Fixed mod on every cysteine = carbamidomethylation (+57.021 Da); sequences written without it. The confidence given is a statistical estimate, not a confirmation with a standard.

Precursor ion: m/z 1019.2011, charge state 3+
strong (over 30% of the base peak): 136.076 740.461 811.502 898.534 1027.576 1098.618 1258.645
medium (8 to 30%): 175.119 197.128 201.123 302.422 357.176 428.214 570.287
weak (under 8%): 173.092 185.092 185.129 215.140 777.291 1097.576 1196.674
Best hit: AGDIAAAIGLKDVTTGETLCAESAPIILER (prob. 0.90)
PTMs: only the fixed ones | Elemental formula: C131H223N35O46S | Mass error: -3.0 ppm | Bond coverage: 10 of 29 | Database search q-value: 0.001 | Stretches of unproven order: A1-I4, I8-L19, P25-E29
Ion assignments: 175.12 = y1, 185.13 = internal IA, 197.13 = internal TL-H2O, 201.12 = internal VT, 215.14 = internal TL, 357.18 = b4, 428.21 = b5, 570.29 = b7, 740.46 = y6, 811.50 = y7, 898.53 = y8, 1027.58 = y9, 1098.62 = y10, 1258.65 = y11

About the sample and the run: Protease used: trypsin. MS used: Q Exactive.